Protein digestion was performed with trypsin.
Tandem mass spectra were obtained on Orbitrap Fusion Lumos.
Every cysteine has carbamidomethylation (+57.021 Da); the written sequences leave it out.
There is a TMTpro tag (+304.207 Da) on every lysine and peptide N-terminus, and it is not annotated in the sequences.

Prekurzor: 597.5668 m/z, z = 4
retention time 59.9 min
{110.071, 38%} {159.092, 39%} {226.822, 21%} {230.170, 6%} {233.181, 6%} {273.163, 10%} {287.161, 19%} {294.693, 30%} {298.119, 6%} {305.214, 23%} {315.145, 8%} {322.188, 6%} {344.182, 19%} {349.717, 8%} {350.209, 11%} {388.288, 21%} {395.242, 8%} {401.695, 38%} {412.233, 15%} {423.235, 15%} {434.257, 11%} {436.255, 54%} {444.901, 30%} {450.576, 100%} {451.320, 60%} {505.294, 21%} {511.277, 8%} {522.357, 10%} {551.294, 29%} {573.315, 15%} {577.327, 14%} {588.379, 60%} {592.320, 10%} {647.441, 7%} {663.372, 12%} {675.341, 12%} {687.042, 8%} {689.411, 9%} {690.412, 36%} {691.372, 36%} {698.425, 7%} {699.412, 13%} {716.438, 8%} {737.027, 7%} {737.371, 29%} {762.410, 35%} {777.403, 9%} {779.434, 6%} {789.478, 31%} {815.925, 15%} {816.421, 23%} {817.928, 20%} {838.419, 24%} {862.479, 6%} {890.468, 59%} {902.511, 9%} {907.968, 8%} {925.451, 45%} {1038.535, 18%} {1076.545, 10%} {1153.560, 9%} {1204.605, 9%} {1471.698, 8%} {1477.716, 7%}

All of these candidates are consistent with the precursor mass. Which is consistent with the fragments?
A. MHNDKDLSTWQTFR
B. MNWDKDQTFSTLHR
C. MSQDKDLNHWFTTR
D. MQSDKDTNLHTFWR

A
Ion matches (b and y): 16 for A, 3 for B, 1 for C and 2 for D.

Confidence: 99%
Peak identities: y2 +FR 322.188, y3 +T 423.235, y4 +Q 551.294, y5 +W 737.371, y6 +T 838.419, y7 +S 925.451, y8 +L 1038.535, y9 +D 1153.560, y12++ +NDK 907.968, b1 +M 436.255, b2 +H 573.315, b2++ 287.161, b3++ +N 344.182, b4++ +D 401.695, b5+++ +K 412.233, b6+++ +D 450.576, internal NDKD 777.403, immonium H 110.071, immonium W 159.092, intact tag 305.214
Probable second peptide in the scan: EAWAQWQHK (3+, m/z 598.00): y1 451.320, b2 505.294, y2 588.379, b3 691.372, y3 716.438, b4 762.410, b5 890.468, y4 902.511, b6 1076.545, b7 1204.605